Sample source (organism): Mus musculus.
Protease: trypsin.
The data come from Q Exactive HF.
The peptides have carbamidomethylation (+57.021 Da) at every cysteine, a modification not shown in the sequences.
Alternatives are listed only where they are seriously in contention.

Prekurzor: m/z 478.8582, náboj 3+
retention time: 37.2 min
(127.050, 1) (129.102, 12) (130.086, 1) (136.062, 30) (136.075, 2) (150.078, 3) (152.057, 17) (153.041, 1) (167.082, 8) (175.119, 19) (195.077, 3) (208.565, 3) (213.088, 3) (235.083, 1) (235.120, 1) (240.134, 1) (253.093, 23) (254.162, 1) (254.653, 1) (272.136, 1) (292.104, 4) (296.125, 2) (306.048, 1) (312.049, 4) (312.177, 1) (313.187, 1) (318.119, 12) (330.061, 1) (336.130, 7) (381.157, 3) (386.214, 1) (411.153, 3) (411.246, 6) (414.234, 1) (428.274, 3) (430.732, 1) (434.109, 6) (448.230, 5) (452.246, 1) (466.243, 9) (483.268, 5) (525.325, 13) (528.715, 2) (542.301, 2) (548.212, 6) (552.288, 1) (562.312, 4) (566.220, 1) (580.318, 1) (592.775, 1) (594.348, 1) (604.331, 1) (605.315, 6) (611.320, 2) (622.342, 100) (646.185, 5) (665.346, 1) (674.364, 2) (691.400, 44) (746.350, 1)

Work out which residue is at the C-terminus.
R = arginine.

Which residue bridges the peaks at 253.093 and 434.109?
The gap equals 181.016 and corresponds to threonine (T) with phosphorylation, which has a residue mass of 181.014.

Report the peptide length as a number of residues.
The peptide has 11 residues.

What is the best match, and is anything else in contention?
* HDT(ph)PDPS(ph)PPRR: 99%

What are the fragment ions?
y6-H3PO4 691.400 | b2 253.093 | y1 175.119 | y4 525.325 | b3-H3PO4 336.130 | b5-H3PO4 548.212 | y3-NH3 411.246 | b3 434.109 | b5 646.185 | y3 428.274 | b2-H2O 235.083 | b2(2+) 127.050 | y8-H3PO4(2+) 452.246 | y4-NH3(2+) 254.653 | y5-H3PO4 594.348

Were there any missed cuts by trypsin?
Yes: after R10 (1 in all).

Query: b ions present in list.
b2, b3 and b5.

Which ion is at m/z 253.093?
That's b2 at m/z 253.093, in other words the first 2 residues (HD), charge 1+.